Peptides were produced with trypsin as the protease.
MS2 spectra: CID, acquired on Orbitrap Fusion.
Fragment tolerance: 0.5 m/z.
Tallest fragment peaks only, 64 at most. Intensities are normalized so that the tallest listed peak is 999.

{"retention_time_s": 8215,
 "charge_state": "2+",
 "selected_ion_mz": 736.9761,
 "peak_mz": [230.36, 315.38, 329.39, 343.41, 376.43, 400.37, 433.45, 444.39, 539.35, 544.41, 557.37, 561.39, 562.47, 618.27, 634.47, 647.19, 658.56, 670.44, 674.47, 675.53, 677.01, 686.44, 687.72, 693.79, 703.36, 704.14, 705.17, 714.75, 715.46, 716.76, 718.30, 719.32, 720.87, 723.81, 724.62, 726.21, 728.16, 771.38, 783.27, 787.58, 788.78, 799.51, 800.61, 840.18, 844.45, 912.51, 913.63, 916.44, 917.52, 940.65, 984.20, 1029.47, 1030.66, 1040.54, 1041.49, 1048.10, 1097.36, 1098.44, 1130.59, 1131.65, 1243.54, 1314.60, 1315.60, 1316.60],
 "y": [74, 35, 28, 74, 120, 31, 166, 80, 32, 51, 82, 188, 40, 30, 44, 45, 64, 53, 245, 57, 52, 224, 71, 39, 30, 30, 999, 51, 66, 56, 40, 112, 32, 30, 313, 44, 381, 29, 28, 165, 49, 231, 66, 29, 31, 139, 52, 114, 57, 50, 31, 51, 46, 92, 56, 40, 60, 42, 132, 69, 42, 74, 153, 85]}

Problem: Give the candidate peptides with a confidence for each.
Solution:
- [TMT6plex]-LTLELIQGK[TMT6plex] | secure

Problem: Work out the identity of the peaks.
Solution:
728.16  precursor-H2O^2
674.47  y4
799.51  b5
686.44  b4
561.39  y3
433.45  y2
787.58  y5
912.51  b6
1130.59  y8
376.43  y1
916.44  y6
1040.54  b7
557.37  b3
444.39  b2
343.41  b1
1131.65  y8 isotope
800.61  b5 isotope
917.52  y6 isotope
675.53  y4 isotope
1041.49  b7 isotope
913.63  b6 isotope
544.41  y3-NH3
788.78  y5 isotope
562.47  y3 isotope
315.38  a1
539.35  b3-H2O

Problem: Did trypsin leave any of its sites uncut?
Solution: No missed sites.